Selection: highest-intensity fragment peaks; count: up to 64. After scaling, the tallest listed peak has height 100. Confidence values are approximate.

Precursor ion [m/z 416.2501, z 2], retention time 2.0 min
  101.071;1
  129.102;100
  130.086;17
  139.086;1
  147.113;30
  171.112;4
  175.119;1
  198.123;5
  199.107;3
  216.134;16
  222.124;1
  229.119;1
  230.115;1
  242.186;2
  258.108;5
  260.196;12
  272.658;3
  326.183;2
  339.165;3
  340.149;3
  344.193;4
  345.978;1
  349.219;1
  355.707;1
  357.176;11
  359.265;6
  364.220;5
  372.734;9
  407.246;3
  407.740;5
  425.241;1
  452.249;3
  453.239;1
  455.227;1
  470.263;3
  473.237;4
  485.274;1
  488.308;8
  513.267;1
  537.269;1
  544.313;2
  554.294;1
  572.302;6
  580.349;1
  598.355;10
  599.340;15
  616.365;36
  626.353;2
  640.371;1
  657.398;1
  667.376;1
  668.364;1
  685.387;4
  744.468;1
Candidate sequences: {"SKQEVLK": "99%"}
Modified residues: none
Calculated monoisotopic mass: 830.4862 Da
Error: -0.6 ppm
Bond coverage: 6 of 6
Source protein: Ribonuclease (AXG93_1027s1120, A0A176W327)
Protein positions: 738-744
Taxon: Marchantia polymorpha
Fragment matches:
129.10,y1-H2O+
616.37,y5+
147.11,y1+
130.09,y1-NH3+
216.13,b2+
599.34,y5-NH3+
260.20,y2+
357.18,internal QEV
598.36,y5-H2O+
372.73,y6++
488.31,y4+
359.27,y3+
572.30,b5+
198.12,b2-H2O+
258.11,internal QE
364.22,y6-NH3++
407.74,precursor-NH3++
344.19,b3+
685.39,b6+
473.24,b4+
339.17,internal QEV-H2O
199.11,b2-NH3+
470.26,internal QEVL
407.25,precursor-H2O++
544.31,a5+
242.19,y2-H2O+
326.18,b3-H2O+
101.07,immonium Q
668.36,b6-NH3+
667.38,b6-H2O+
554.29,b5-H2O+
485.27,internal KQEV
455.23,b4-H2O+
229.12,internal EV
230.12,internal QE-CO

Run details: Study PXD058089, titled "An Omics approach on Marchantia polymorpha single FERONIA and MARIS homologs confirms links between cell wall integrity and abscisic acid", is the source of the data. The sample was sourced from Marchantia polymorpha. Experimental condition: run type: fraction series; material: thallus with rhizoids; pooled conditions: Tak-1, Tak-2, Mpfer-1, Mpmri-1; extract: strong cation exchange fractionation; fraction: SCX fraction 8. Digestion: trypsin. Instrument: Q Exactive Plus; fragmentation: HCD.